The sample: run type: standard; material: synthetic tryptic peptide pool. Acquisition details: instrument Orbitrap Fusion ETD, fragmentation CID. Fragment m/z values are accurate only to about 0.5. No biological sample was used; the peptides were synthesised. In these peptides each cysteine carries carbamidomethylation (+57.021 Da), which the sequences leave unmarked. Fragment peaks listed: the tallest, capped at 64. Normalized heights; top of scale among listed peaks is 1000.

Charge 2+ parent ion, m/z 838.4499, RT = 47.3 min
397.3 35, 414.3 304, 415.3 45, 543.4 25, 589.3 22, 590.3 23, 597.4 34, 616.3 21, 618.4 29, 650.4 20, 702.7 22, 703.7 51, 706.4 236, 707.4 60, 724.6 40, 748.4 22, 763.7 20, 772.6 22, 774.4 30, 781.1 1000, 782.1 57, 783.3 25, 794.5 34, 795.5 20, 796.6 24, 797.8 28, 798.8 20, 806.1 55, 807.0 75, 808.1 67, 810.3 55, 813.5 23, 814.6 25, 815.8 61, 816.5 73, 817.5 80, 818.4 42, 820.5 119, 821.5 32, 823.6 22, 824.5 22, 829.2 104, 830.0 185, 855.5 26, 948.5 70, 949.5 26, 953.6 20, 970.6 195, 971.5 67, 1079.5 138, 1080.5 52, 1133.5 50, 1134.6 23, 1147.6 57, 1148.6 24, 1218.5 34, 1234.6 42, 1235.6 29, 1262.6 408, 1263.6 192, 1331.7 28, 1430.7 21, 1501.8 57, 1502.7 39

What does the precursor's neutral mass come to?
1674.885 Da, the result of (m/z minus 1.00728) times 2.

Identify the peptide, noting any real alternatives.
1) DLVLRMLEYEPAAR | 0.99

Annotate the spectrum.
y4+ at 414.3 | y5+ at 543.4 | y6+ at 706.4 | y8+ at 948.5 | y9+ at 1079.5 | y10++ at 618.4 | y13++ at 781.1 | b5+ at 597.4 | b8+ at 970.6 | b9+ at 1133.5 | b10+ at 1262.6 | b13+ at 1501.8 | y4-NH3+ at 397.3 | y7-H2O+ at 817.5 | y10-NH3+ at 1218.5 | b8-NH3+ at 953.6 | a7+ at 813.5 | p-H2O++ at 829.2 | y4+ 13C at 415.3 | y6+ 13C at 707.4 | y8+ 13C at 949.5 | b8+ 13C at 971.5 | y9+ 13C at 1080.5 | b9+ 13C at 1134.6 | b10+ 13C at 1263.6 | b13+ 13C at 1502.7

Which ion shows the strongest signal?
It is y13++ at m/z 781.1: the last 13 residues (LVLRMLEYEPAAR), charge 2+.

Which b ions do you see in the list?
b5, b8, b9, b10 and b13.

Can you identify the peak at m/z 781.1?
At m/z 781.1: y13++, corresponding to the last 13 residues (LVLRMLEYEPAAR), charge 2+.

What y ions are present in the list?
y4, y5, y6, y8, y9, y10 and y13.